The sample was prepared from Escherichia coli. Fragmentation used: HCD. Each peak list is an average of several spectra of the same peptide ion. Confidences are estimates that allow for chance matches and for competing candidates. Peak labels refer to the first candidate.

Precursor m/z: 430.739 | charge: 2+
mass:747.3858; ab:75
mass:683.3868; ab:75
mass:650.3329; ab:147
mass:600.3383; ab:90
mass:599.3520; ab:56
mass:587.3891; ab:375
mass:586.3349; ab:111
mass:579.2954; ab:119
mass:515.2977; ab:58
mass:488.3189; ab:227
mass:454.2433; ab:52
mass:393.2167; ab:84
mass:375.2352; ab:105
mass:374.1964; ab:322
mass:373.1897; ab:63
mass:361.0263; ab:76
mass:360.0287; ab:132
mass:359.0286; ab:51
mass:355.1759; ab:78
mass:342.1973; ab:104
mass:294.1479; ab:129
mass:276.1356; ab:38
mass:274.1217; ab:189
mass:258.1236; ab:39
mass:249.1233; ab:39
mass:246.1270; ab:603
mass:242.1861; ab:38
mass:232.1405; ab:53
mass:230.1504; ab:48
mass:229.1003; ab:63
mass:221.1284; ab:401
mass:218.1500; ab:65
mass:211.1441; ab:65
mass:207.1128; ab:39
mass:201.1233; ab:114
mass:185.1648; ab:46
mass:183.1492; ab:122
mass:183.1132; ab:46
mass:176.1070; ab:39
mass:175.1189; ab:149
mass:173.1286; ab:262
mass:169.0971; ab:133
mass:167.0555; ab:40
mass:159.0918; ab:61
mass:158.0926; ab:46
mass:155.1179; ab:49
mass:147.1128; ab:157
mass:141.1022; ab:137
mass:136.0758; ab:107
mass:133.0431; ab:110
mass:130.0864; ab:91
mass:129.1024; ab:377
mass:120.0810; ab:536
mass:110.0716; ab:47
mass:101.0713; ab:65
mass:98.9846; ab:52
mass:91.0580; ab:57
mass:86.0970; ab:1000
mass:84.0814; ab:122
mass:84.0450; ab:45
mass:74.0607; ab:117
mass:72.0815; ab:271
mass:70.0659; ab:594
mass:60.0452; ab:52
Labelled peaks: y(1) +K (147.1128) | y(2) +M(+15.99) (294.1479) | y(3) +V (393.2167) | y(4) +W (579.2954) | y(5) +A (650.3329) | y(6) +P (747.3858) | y(6)(2+) (374.1964) | b(2) +LP (211.1441) | y(1)-H2O (129.1024) | y(1)-NH3 (130.0864) | y(2)-CH4SO (230.1504) | y(2)-H2O (276.1356) | y(4)-CH4SO (515.2977) | y(5)-CH4SO (586.3349) | y(6)-CH4SO (683.3868) | y(6)-CH4SO(2+) (342.1973) | a(2) (183.1492) | PAW internal (355.1759) | PAWV internal (454.2433) | immonium P (70.0659) | immonium V (72.0815) | immonium K-NH3 (84.0814) | immonium L/I (86.0970) | immonium W (159.0918)
First choice: LPAWVM(+15.99)K
ID confidence: 99%
Chemical formula: C41H65N9O9S
Calculated monoisotopic mass: 859.4626 Da
Cleavages seen: 6 of 6
From protein: Inhibitor of vertebrate lysozyme (ivy, P0AD59)
Taxon: Escherichia coli
Order not shown by the fragments: none